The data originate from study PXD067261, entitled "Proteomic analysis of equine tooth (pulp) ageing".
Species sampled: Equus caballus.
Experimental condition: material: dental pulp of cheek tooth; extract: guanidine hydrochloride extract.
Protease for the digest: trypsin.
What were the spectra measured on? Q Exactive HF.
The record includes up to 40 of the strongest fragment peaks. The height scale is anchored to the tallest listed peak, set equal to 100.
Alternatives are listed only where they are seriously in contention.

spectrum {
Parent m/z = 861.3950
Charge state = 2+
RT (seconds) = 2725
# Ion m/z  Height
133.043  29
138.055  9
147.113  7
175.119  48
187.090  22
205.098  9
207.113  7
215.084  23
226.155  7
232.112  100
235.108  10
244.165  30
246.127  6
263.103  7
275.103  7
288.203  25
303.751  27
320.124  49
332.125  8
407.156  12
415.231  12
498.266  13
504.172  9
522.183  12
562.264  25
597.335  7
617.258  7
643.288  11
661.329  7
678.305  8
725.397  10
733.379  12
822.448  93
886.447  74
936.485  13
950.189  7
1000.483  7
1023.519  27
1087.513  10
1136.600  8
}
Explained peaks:
| m/z | ion |
|---|---|
| 147.113 | y1 +K |
| 244.165 | y2 +P |
| 415.231 | y4 +GN |
| 562.264 | y5 +M(ox) |
| 661.329 | y6 +V |
| 886.447 | y9 +PGA |
| 1000.483 | y10 +N |
| 1087.513 | y11 +S |
| 407.156 | b4 |
| 522.183 | b5 +D |
| 226.155 | y2-H2O |
| 498.266 | y5-CH4SO |
| 597.335 | y6-CH4SO |
| 725.397 | y8-CH4SO |
| 822.448 | y9-CH4SO |
| 936.485 | y10-CH4SO |
| 1023.519 | y11-CH4SO |
| 1136.600 | y12-CH4SO |
| 678.305 | y14-NH3(2+) |
| 332.125 | b3-H2O |
| 504.172 | b5-H2O |
| 617.258 | b6-H2O |
| 320.124 | FGD internal |
Best candidate: DSFGDLSNPGAVM(ox)GNPK
Match probability: 98%
Next best: none
Mods: oxidation on M13
Molecular formula: C72H112N20O27S
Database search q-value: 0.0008
Protein's organism: Equus caballus
Precursor neutral mass: 1720.775 Da
Stretches of unproven order: D1-G4, P9-A11, G14-N15